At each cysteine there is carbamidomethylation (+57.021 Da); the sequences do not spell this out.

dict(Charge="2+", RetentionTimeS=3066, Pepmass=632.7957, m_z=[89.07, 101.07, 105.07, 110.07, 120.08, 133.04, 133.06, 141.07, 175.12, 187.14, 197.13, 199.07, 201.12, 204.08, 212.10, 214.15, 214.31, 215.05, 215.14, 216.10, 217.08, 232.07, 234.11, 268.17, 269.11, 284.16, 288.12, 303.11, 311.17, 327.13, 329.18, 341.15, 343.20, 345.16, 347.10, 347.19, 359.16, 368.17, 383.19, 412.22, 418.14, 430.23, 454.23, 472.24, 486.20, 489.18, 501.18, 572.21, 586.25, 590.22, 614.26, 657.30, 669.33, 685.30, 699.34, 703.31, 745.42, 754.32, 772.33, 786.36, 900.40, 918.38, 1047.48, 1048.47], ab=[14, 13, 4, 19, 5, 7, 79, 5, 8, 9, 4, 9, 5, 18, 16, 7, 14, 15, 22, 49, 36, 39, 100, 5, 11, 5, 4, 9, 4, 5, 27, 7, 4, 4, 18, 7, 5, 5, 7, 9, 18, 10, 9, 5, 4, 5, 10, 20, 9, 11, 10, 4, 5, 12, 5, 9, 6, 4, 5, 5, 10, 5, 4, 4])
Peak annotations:
y1 +N 133.06
y2 +T 234.11
y3 +I 347.19
b2 +AC 232.07
b3 +A 303.11
b4 +D 418.14
b5 +A 489.18
b6 +T 590.22
b7 +L 703.31
y2-H2O 216.10
y2-NH3 217.08
y3-H2O 329.18
b6-H2O 572.21
b7-H2O 685.30
b8-H2O 772.33
a2 204.08
internal TL-CO 187.14
internal TL-H2O 197.13
internal LS 201.12
internal TL 215.14
internal DAT 288.12
internal QIT 343.20
internal CAD 347.10
internal ADAT 359.16
internal TLSQ 430.23
Imm-Q 101.07
Imm-C(cam) 133.04
Top candidate: ACADATLSQITN
Confidence: confident
Elemental formula: C50H85N15O21S; Calculated mass: 1263.5765 Da; Error: +0.3 ppm; Backbone bonds with an ion: 9 of 11; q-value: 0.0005

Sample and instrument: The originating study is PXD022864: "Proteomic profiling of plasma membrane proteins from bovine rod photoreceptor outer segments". Organisms in this study: Bos taurus and Mus musculus. Conditions of this sample: material: retina serial section; section number: 2. Peptides were produced with trypsin as the protease. Setup: Q Exactive HF, HCD.